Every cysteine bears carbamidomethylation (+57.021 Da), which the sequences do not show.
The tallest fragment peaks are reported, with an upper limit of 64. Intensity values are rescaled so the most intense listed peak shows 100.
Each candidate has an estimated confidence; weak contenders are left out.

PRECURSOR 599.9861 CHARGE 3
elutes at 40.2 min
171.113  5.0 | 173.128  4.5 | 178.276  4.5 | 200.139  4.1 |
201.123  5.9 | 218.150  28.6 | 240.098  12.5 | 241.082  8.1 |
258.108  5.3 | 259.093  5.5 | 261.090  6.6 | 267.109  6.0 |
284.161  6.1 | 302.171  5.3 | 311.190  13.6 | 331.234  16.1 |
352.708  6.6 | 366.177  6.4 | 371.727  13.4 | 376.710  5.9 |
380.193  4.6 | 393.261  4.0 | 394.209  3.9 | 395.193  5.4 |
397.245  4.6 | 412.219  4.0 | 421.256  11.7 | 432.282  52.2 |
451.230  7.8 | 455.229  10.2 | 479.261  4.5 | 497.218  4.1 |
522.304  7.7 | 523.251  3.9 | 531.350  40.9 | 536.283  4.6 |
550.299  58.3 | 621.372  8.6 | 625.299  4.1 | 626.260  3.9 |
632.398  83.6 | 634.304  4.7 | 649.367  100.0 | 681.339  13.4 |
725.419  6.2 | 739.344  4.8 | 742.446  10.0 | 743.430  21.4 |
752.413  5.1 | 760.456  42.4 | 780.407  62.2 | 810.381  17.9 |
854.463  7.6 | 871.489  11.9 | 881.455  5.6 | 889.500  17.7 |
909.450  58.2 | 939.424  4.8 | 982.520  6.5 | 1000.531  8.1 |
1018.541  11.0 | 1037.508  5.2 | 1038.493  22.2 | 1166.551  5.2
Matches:
  VAIHEVMEQ(+0.98)QTVTIAK - 0.99
Modified residues: deamidation on Q9; Molecular formula: C78H132N20O26S; Precursor mass error: +1.2 ppm; Explained intensity: 85%; Protein match: DNA replication licensing factor MCM3 (MCM3, P24279); Residues: 484-499; Observed mass: 1796.936 Da
Peaks accounted for:
- y2 +AK, 218.15
- y3 +I, 331.23
- y4 +T, 432.28
- y5 +V, 531.35
- y6 +T, 632.40
- y7 +Q, 760.46
- y8 +Q(+0.98), 889.50
- y9 +E, 1018.54
- b2 +VA, 171.11
- b4 +IH, 421.26
- b5 +E, 550.30
- b6 +V, 649.37
- b7 +M, 780.41
- b8 +E, 909.45
- b8²⁺, 455.23
- b9 +Q(+0.98), 1038.49
- b10 +Q, 1166.55
- b11²⁺ +T, 634.30
- y2-H2O, 200.14
- y2-NH3, 201.12
- y7-H2O, 742.45
- y7-NH3, 743.43
- y7-H2O²⁺, 371.73
- y8-H2O, 871.49
- y9-H2O, 1000.53
- b11-H2O²⁺, 625.30
- a4, 393.26
- a5, 522.30
- a6, 621.37
- a7, 752.41
- a8, 881.46
- EQ(+0.98)-H2O internal, 241.08
- Q(+0.98)Q internal, 258.11
- EQ(+0.98) internal, 259.09
- ME internal, 261.09
- HE internal, 267.11
- TVT-H2O internal, 284.16
- TVT internal, 302.17
- HEV internal, 366.18
- IHE internal, 380.19
- AIHE internal, 451.23
- IHEV internal, 479.26
- HEVM internal, 497.22

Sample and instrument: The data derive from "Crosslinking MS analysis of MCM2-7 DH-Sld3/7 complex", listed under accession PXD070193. Source species: Saccharomyces cerevisiae. Proteolytic enzyme: trypsin. Mass spectrometer: Orbitrap Fusion Lumos.